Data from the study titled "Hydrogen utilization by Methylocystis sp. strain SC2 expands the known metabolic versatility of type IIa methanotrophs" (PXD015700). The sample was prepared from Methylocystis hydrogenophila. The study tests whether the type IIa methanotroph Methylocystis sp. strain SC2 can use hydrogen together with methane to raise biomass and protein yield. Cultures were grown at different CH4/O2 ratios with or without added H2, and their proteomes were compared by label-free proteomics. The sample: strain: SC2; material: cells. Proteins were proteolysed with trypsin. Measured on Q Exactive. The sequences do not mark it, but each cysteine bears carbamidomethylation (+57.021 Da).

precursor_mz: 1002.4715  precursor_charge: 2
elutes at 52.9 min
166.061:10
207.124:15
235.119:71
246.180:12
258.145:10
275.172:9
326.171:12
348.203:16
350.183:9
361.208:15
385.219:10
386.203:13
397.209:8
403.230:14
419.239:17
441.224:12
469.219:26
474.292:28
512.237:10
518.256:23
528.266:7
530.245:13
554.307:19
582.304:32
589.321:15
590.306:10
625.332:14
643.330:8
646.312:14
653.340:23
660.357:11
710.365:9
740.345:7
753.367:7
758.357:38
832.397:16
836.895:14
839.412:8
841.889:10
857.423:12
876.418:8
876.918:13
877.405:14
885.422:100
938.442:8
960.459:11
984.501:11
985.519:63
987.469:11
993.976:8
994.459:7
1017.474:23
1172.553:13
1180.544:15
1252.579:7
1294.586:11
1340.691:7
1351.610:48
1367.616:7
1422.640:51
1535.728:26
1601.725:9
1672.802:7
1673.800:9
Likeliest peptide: AYPHLAGNYGGAWQDQQK
How sure: 99%
Mods: none | Molecular formula: C90H126N26O27 | Theoretical neutral mass: 2002.9286 Da | Explained intensity: 65% | Bond coverage: 14 of 17 | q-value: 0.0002 | Neutral mass: 2002.928 Da | Residues the ladder does not order: A1-Y2, G11-A12, Q17-K18
Annotated peaks: 207.124 [internal PH-CO], 235.119 [internal PH], 258.145 [y2-NH3], 275.172 [y2], 348.203 [internal PHL], 385.219 [y3-H2O], 386.203 [y3-NH3], 403.230 [y3], 419.239 [internal PHLA], 441.224 [a4], 469.219 [b4], 518.256 [y4], 554.307 [a5], 582.304 [b5], 590.306 [internal PHLAGN], 646.312 [y5], 653.340 [b6], 710.365 [b7], 832.397 [y6], 836.895 [y15(2+)], 876.418 [y16-H2O(2+)], 876.918 [y16-NH3(2+)], 885.422 [y16(2+)], 960.459 [y8], 987.469 [b9], 1017.474 [y9], 1172.553 [b12], 1180.544 [y10], 1294.586 [y11], 1351.610 [y12], 1422.640 [y13], 1535.728 [y14], 1601.725 [b15], 1672.802 [y15], 1673.800 [y15 iso1]